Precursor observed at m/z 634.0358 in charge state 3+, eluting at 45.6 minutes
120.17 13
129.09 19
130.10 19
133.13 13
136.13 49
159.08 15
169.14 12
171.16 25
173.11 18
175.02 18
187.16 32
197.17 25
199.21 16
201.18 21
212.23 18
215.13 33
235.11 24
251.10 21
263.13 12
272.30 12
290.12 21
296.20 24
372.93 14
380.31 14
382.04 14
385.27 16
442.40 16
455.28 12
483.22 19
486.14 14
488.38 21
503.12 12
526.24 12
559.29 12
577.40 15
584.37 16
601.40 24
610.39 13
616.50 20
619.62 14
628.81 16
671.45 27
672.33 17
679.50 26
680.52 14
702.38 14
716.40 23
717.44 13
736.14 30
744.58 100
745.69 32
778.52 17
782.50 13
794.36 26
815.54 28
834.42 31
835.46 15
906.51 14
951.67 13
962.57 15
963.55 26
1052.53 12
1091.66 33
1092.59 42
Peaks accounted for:
- y1, 175.02
- y4, 488.38
- y5, 601.40
- y6, 716.40
- y7, 815.54
- y8, 962.57
- y9, 1091.66
- y10++, 610.39
- y13++, 744.58
- b2, 215.13
- b2-H2O, 197.17
- b3-H2O, 296.20
- a2, 187.16
- a4, 385.27
- imm. F, 120.17
- y6 M+1, 717.44
Ranking:
1. ITVVPNGKEFVDIILSR 0.99
PTMs: none; Elemental formula: C87H146N22O25; Intensity explained: 32%; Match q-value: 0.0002; Observed mass: 1899.086 Da

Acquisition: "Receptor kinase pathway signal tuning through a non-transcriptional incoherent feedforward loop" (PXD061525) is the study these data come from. The sample was prepared from Arabidopsis thaliana. Conditions of this sample: treatment: mock; material: seedlings; time: 2 h treatment; extract: anti-GFP immunoprecipitate, MAKR5 gel band 60-100 kDa. Digestion was done with trypsin. Analysis was carried out on Orbitrap Fusion. Fragment m/z values are accurate only to about 0.5.